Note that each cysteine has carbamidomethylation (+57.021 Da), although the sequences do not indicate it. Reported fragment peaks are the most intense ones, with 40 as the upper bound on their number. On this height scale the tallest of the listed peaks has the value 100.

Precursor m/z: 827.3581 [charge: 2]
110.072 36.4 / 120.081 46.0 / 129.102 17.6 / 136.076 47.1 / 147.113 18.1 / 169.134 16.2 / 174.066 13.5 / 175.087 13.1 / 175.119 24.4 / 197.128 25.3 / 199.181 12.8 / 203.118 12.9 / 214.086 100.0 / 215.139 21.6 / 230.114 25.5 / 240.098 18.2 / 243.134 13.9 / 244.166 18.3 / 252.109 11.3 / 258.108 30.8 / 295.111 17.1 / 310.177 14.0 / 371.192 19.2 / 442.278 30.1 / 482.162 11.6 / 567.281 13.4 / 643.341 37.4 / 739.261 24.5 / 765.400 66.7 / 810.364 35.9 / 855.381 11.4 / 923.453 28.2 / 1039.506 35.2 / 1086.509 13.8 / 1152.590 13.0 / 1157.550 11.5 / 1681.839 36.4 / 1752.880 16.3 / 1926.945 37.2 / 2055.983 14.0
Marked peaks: 147.113 -> y1 +K, 310.177 -> y2 +Y, 567.281 -> y4 +QE, 810.364 -> y7 +GAD, 923.453 -> y8 +L, 1086.509 -> y9 +Y, 1157.550 -> y10 +A, 295.111 -> b2 +FM[+15.9949], 129.102 -> y1-H2O, 120.081 -> immonium F, 136.076 -> immonium Y
Peptide: FM[+15.9949]SDAYLGADQEYK
Confidence in the match: confident
Calculated mass: 1652.7028 Da
Explained intensity: 26%
Bonds covered: 8 of 13
Measured neutral mass: 1652.702 Da

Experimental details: The study's record names Spodoptera frugiperda and Trichoplusia ni. Conditions of this sample: strain: Sf21; material: cells; extract: tryptic peptides, high pH reversed-phase prefractionated; method: MaxQuant Andromeda peak list, HCD FTMS. The proteins underwent trypsin digestion. Multiply charged fragments may be listed at their singly charged m/z, since the data were charge-deconvoluted.